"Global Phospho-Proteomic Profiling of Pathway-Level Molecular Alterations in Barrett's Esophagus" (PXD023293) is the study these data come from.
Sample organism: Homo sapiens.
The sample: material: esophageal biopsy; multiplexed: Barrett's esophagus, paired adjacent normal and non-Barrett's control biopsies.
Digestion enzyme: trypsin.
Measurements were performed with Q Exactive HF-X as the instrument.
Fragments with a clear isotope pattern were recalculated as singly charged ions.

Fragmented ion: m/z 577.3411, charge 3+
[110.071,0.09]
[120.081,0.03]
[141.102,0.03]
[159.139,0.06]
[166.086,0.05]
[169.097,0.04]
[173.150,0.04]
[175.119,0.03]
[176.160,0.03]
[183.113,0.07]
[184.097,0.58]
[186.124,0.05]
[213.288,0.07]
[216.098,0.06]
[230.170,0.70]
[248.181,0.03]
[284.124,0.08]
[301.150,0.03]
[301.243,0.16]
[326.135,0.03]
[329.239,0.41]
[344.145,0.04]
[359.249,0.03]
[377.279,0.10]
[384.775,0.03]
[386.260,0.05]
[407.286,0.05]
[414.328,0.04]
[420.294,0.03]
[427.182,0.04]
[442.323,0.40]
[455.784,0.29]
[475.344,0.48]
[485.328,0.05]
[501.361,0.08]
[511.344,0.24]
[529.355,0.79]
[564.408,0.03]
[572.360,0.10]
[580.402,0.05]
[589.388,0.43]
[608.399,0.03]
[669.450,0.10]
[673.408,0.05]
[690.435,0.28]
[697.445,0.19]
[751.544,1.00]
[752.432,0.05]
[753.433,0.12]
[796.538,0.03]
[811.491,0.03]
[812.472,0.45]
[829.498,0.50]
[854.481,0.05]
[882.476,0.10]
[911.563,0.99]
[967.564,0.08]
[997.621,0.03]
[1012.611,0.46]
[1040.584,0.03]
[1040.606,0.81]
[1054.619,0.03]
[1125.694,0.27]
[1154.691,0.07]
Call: [+229.1629]-VLSPADK[+100.0160]TNVK[+229.1629] 90%
Modifications: a TMT 6/10/11-plex tag on the N-terminus, succinylation on K7 and a TMT 6/10/11-plex tag on K11
Precursor error: -0.7 ppm
Share of listed intensity explained: 43%
Protein match: Hemoglobin subunit alpha (HBA1, P69905)
Position in protein: 2-12
Neutral mass: 1729.001 Da
Order taken from the database: P4-A5, V10-K11
Interpreted peaks:
[110.071,0.09] (unassigned)
[120.081,0.03] (unassigned)
[141.102,0.03] (unassigned)
[159.139,0.06] (unassigned)
[166.086,0.05] (unassigned)
[169.097,0.04] (unassigned)
[173.150,0.04] (unassigned)
[175.119,0.03] (unassigned)
[176.160,0.03] (unassigned)
[183.113,0.07] (unassigned)
[184.097,0.58] (unassigned)
[186.124,0.05] (unassigned)
[213.288,0.07] (unassigned)
[216.098,0.06] (unassigned)
[230.170,0.70] (intact tag)
[248.181,0.03] (unassigned)
[284.124,0.08] (internal PAD)
[301.150,0.03] (unassigned)
[301.243,0.16] (a_1)
[326.135,0.03] (unassigned)
[329.239,0.41] (b_1)
[344.145,0.04] (unassigned)
[359.249,0.03] (y_1-NH3)
[377.279,0.10] (unassigned)
[384.775,0.03] (unassigned)
[386.260,0.05] (unassigned)
[407.286,0.05] (unassigned)
[414.328,0.04] (a_2)
[420.294,0.03] (unassigned)
[427.182,0.04] (unassigned)
[442.323,0.40] (b_2)
[455.784,0.29] (unassigned)
[475.344,0.48] (y_2)
[485.328,0.05] (unassigned)
[501.361,0.08] (a_3)
[511.344,0.24] (b_3-H2O)
[529.355,0.79] (b_3)
[564.408,0.03] (unassigned)
[572.360,0.10] (y_3-NH3)
[580.402,0.05] (unassigned)
[589.388,0.43] (y_3)
[608.399,0.03] (b_4-H2O)
[669.450,0.10] (a_5)
[673.408,0.05] (y_4-NH3)
[690.435,0.28] (y_4)
[697.445,0.19] (b_5)
[751.544,1.00] (unassigned)
[752.432,0.05] (unassigned)
[753.433,0.12] (unassigned)
[796.538,0.03] (unassigned)
[811.491,0.03] (unassigned)
[812.472,0.45] (b_6)
[829.498,0.50] (unassigned)
[854.481,0.05] (unassigned)
[882.476,0.10] (unassigned)
[911.563,0.99] (unassigned)
[967.564,0.08] (unassigned)
[997.621,0.03] (unassigned)
[1012.611,0.46] (unassigned)
[1040.584,0.03] (b_7)
[1040.606,0.81] (unassigned)
[1054.619,0.03] (unassigned)
[1125.694,0.27] (unassigned)
[1154.691,0.07] (unassigned)